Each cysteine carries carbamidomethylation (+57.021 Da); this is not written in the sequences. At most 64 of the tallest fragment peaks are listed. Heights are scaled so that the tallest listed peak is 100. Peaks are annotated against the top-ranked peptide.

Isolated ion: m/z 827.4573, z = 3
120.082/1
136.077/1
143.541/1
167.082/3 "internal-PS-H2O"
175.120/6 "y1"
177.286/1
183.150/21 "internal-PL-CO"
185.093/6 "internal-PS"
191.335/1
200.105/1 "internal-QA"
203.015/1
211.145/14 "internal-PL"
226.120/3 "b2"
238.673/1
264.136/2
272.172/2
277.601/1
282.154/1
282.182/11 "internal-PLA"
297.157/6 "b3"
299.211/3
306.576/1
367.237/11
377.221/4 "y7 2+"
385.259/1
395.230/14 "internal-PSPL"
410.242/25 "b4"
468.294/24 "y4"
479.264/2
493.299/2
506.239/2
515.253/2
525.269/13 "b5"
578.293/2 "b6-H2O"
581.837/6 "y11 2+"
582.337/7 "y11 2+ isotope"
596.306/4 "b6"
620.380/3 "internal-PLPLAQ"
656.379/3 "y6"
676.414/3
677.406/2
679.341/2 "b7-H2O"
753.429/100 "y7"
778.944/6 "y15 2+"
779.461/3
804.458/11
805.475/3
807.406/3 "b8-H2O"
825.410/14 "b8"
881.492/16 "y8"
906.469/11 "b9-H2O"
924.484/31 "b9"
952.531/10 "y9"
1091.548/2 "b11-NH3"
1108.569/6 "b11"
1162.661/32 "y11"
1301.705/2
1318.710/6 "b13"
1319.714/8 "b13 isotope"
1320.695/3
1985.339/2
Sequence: PQALDATQVPSPLPLAQPSTPPVR (near certain)
Theoretical neutral mass: 2479.3435 Da; Precursor mass error: +2.7 ppm; Intensity explained: 86%; Cleavages seen: 15 of 23; Neutral mass: 2479.350 Da

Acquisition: The sample derives from Homo sapiens. The protein sample was treated with trypsin for digestion. Ion dissociation was performed by HCD.